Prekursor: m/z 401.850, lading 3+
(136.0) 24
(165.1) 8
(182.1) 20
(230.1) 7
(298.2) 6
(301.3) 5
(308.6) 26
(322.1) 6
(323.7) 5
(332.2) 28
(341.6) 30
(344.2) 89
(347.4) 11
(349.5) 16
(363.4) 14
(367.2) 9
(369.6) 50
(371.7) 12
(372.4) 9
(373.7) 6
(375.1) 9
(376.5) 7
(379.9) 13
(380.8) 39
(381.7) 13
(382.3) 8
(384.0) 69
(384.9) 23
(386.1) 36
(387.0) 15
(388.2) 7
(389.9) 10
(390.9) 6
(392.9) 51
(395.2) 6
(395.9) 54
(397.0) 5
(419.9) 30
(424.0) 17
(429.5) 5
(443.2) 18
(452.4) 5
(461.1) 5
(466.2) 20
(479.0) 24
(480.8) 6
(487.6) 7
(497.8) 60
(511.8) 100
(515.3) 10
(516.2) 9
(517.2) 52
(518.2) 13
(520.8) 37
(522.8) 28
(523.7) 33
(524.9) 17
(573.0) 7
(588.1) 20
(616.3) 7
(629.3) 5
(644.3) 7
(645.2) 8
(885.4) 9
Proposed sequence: [TMT6plex]-ASEAHC[Carbamidomethyl]HY (prob. 99%)
Chemical formula: C48[13C]4H75N14[15N]O16S | Bonds covered: 7 of 7 | Species: Rattus norvegicus | Precursor neutral mass: 1202.528 Da | Peptide ends: one end was not made by the enzyme | Order not fixed by the main ion series: none
Interpreted peaks:
136.0  imm. Y
182.1  y1
301.3  b1
308.6  y4²⁺
341.6  b7³⁺
344.2  y5²⁺
363.4  b5²⁺
388.2  b2
395.9  prec-H2O³⁺
443.2  b6²⁺ or y7-H2O²⁺
452.4  y7²⁺
461.1  y3-H2O
479.0  y3
511.8  b7²⁺
517.2  b3
518.2  b3+i
588.1  b4
616.3  y4
885.4  b6

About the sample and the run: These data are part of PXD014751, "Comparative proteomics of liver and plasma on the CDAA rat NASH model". The sample was taken from Rattus norvegicus. Recorded for this sample: strain: Han Wistar (RjHan:WI); time: 12 weeks on diet; diet: CDAA and CSAA animals mixed in one TMT plex. Cleavage enzyme: trypsin. The instrument was Orbitrap Fusion Lumos, and the fragmentation method was CID. Expect fragment mass errors of up to 0.5 m/z.